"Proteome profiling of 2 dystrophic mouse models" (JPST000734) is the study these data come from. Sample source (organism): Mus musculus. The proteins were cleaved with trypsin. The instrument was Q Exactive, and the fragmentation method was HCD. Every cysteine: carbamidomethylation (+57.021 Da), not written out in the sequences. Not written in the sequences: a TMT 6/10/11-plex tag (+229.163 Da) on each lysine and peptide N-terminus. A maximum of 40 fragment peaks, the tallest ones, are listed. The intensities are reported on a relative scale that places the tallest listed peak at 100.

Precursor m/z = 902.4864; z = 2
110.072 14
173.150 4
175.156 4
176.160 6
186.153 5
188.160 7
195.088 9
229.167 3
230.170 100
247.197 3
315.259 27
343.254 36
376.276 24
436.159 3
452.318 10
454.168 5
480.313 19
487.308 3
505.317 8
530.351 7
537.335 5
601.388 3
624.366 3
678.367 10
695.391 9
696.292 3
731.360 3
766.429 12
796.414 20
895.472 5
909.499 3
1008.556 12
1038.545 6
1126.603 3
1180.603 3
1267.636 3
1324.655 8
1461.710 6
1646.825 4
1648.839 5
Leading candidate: LHGSGDLEAW(+3.99)EK
Match probability: 90%
Other candidates: none close
Bonds covered: 10 of 11; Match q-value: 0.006; Source protein: Cytosol aminopeptidase (Lap3, Q9CPY7); Order taken from the database: G5-D6
Annotation:
110.072 14 H immonium
173.150 4 unknown
175.156 4 unknown
176.160 6 unknown
186.153 5 unknown
188.160 7 unknown
195.088 9 int HG
229.167 3 unknown
230.170 100 whole tag
247.197 3 unknown
315.259 27 a1
343.254 36 b1
376.276 24 y1
436.159 3 unknown
452.318 10 a2
454.168 5 unknown
480.313 19 b2
487.308 3 y2-H2O
505.317 8 y2
530.351 7 unknown
537.335 5 b3
601.388 3 unknown
624.366 3 b4
678.367 10 y3-NH3
695.391 9 y3
696.292 3 unknown
731.360 3 y11++
766.429 12 y4
796.414 20 b6
895.472 5 y5
909.499 3 b7
1008.556 12 y6
1038.545 6 b8
1126.603 3 unknown
1180.603 3 y8
1267.636 3 y9
1324.655 8 y10
1461.710 6 y11
1646.825 4 unknown
1648.839 5 unknown